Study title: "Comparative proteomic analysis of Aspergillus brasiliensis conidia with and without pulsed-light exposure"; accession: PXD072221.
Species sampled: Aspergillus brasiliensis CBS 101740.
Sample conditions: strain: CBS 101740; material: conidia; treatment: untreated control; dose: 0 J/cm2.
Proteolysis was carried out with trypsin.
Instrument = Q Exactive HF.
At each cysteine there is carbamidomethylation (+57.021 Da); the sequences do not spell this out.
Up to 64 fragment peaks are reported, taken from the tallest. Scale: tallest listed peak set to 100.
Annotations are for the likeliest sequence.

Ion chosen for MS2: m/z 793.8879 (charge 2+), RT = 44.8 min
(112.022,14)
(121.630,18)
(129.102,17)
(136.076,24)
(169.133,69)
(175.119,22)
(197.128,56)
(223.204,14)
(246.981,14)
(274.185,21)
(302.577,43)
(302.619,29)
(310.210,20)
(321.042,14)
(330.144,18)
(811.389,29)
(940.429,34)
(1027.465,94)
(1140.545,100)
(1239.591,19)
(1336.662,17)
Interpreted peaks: imm(Y) = 136.076 | internal PV-CO = 169.133 | y1 = 175.119 | internal PV = 197.128 | y2 = 274.185 | internal PVL = 310.210 | b3-H2O = 330.144 | y7 = 811.389 | y8 = 940.429 | y9 = 1027.465 | y10 = 1140.545 | y12 = 1336.662
Likeliest peptide: YSPVLSESYGTEVR
Probability correct: 0.99
Lower-ranked matches: none found
Modified residues: none
Precursor mass error: -0.7 ppm
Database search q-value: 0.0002
Protein: Sulfite reductase [NADPH] subunit beta (ASPBRDRAFT_78793, A0A1L9U588)
Residues: 746-759
Species: Aspergillus brasiliensis
Residues whose order the peaks leave open: Y1-S2, P3-V4, S8-E12